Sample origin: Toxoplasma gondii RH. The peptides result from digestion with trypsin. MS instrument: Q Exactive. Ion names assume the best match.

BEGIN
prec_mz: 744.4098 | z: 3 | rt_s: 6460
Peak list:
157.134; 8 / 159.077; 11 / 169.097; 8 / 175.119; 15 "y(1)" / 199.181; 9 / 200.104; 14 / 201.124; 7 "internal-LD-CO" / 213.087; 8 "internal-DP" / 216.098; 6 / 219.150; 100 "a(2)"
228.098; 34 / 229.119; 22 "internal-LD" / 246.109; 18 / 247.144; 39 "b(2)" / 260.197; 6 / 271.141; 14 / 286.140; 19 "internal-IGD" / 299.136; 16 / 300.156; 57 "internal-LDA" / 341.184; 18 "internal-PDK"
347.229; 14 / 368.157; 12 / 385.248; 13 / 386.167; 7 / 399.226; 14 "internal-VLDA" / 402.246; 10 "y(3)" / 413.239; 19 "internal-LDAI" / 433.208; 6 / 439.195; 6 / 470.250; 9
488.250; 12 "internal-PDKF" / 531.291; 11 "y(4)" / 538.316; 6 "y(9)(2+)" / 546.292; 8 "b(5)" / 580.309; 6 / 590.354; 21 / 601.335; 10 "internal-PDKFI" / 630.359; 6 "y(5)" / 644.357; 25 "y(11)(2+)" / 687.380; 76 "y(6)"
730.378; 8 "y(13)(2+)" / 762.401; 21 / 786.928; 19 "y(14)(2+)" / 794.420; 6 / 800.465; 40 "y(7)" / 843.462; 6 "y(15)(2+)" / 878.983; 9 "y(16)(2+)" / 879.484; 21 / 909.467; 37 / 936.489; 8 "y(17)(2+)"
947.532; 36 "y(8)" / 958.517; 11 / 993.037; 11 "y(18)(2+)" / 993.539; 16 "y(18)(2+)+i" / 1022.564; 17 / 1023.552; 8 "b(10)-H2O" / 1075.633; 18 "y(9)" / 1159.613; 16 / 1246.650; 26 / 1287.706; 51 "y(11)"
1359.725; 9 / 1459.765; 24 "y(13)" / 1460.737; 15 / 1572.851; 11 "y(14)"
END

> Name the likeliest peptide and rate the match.
FVLDAIIGDPDKFIGVENLR
Confidence: confident, 99%
Likely co-fragmented peptide: SGTASAGIDLLSHLFGDGSVSLK [z=3] - b(3) at 246.11, y(2) at 260.20, y(3) at 347.23, y(6) at 590.35, y(8) at 762.40, y(9) at 909.47, y(11) at 1159.61, y(12) at 1246.65, y(13) at 1359.73